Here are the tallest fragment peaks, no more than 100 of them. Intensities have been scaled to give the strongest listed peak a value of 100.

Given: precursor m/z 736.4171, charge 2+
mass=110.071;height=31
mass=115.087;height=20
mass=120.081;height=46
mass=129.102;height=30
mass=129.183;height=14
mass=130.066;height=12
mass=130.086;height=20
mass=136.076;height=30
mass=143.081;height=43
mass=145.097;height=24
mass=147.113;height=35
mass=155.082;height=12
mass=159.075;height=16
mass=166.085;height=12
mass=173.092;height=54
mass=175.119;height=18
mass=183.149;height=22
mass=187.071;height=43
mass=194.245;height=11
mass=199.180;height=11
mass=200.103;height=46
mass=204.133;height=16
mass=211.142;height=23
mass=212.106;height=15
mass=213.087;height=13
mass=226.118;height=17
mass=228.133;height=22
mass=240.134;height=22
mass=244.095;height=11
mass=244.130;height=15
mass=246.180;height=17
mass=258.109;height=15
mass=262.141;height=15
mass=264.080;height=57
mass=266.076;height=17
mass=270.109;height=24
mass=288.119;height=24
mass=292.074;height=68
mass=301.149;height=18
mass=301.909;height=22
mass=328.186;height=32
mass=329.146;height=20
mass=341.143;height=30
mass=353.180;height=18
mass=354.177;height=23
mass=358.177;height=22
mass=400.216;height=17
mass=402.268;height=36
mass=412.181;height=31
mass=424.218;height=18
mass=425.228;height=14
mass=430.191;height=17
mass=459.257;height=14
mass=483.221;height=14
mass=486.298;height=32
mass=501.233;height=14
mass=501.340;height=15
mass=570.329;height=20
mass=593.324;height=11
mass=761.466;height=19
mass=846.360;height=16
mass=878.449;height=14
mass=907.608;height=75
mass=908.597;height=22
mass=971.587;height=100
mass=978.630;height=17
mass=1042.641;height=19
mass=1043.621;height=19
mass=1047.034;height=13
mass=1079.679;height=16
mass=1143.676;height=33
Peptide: AAGETAPLM[+15.9949]LVGVVK (confidence 99%)
Molecular formula: C65H114N16O20S | Matched intensity: 41% | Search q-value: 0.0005 | Observed mass: 1470.820 Da | Order taken from the database: P7-L8, M9-L10, G12-V13
Fragment annotation:
  971.587 y9
  200.103 b3
  143.081 b2
  402.268 y4
  147.113 y1
  1143.676 y11
  486.298 y9++
  412.181 b5-H2O
  129.102 y1-H2O
  288.119 internal GET
  270.109 internal GET-H2O
  358.177 internal PLM[+15.9949]
  130.086 y1-NH3
  570.329 internal PLM[+15.9949]LV
  115.087 a2
  329.146 b4
  761.466 y7
  1042.641 y10
  301.149 a4
  430.191 b5
  978.630 y10-CH4SO
  246.180 y2
  1079.679 y11-CH4SO
  258.109 internal AGE
  501.340 y5
  483.221 b6-H2O
  501.233 b6

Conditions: Digestion: trypsin. Tandem mass spectra were obtained on Q Exactive by means of HCD fragmentation.